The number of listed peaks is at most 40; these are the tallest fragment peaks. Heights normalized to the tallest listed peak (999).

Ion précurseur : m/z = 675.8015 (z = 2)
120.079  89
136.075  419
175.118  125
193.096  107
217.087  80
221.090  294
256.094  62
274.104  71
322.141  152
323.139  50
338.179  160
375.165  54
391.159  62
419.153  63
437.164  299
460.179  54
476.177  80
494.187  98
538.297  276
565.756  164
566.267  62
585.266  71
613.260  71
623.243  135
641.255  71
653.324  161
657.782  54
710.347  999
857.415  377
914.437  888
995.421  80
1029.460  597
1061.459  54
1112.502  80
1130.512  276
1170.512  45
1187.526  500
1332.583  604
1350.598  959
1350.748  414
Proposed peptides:
1. YGTDGFGDSIYR - very strong
PTMs: none | Chemical formula: C60H83N15O21 | Share of listed intensity explained: 84% | Neutral mass: 1349.588 Da
Ions assigned: 175.118 y1; 338.179 y2; 538.297 y4; 653.324 y5; 710.347 y6; 857.415 y7; 914.437 y8; 1029.460 y9; 1130.512 y10; 565.756 y10(2+); 1187.526 y11; 221.090 b2; 322.141 b3; 437.164 b4; 494.187 b5; 641.255 b6; 1112.502 y10-H2O; 1170.512 y11-NH3; 585.266 y11-H2O(2+); 419.153 b4-H2O; 476.177 b5-H2O; 623.243 b6-H2O; 995.421 b10-H2O; 193.096 a2; 613.260 a6; 1350.598 parent; 256.094 int(GTD-H2O); 274.104 int(GTD); 120.079 imm. F; 136.075 imm. Y

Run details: The sample: organism: Schwanniomyces etchellsii; strain: CECT 11406; material: yeast cells. Proteins were cut into peptides with trypsin. Acquired on TripleTOF 6600+.